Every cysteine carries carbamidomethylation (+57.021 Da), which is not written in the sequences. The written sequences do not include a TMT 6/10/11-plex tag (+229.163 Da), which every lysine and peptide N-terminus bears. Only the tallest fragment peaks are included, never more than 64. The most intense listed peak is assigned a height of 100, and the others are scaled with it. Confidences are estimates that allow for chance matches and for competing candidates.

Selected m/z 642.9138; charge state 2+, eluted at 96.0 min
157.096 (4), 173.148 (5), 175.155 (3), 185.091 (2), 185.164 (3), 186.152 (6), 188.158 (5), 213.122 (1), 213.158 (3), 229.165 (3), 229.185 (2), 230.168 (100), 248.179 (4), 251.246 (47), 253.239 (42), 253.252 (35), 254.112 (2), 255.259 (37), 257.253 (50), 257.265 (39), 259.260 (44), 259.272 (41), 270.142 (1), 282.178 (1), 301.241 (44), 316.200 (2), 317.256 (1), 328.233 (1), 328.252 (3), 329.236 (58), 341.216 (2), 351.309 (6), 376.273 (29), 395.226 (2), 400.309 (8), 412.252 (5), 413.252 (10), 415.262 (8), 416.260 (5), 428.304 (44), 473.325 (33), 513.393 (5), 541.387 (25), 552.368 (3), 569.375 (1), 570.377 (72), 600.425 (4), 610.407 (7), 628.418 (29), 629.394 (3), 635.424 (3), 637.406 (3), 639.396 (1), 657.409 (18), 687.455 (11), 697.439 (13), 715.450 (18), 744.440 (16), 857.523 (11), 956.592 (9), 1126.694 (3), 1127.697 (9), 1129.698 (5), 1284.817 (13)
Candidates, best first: {"VVLSSPPK": "high, 99%"}
Modified residues: only the fixed ones
Monoisotopic mass: 1283.8219 Da
Matched intensity: 57%
Backbone bonds with an ion: 7 of 7
Taxon: Mytilus galloprovincialis
Precursor neutral mass: 1283.813 Da
Residues whose order the peaks leave open: none
Ions assigned: 157.096 (internal SP-CO), 185.091 (internal SP), 185.164 (internal VL-CO), 213.158 (internal VL), 230.168 (whole tag), 301.241 (a(1)), 329.236 (b(1)), 376.273 (y(1)), 400.309 (a(2)), 428.304 (b(2)), 473.325 (y(2)), 513.393 (a(3)), 541.387 (b(3)), 552.368 (y(3)-H2O), 570.377 (y(3)), 600.425 (a(4)), 610.407 (b(4)-H2O), 628.418 (b(4)), 639.396 (y(4)-H2O), 657.409 (y(4)), 687.455 (a(5)), 697.439 (b(5)-H2O), 715.450 (b(5)), 744.440 (y(5)), 857.523 (y(6)), 956.592 (y(7)), 1284.817 (precursor)

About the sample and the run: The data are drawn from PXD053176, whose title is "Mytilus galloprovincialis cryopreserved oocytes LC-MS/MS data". organism=Mytilus galloprovincialis. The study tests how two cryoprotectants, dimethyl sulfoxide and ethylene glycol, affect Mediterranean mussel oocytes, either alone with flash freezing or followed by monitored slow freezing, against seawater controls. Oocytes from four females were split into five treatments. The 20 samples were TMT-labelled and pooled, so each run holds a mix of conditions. Recorded for this sample: material: oocytes; multiplexed conditions: seawater control, DMSO 1.5 M, ethylene glycol 1.5 M, each cryoprotectant with flash freezing or monitored slow freezing; fraction: 7. enzyme=trypsin. Instrument for these spectra: LTQ Orbitrap Elite.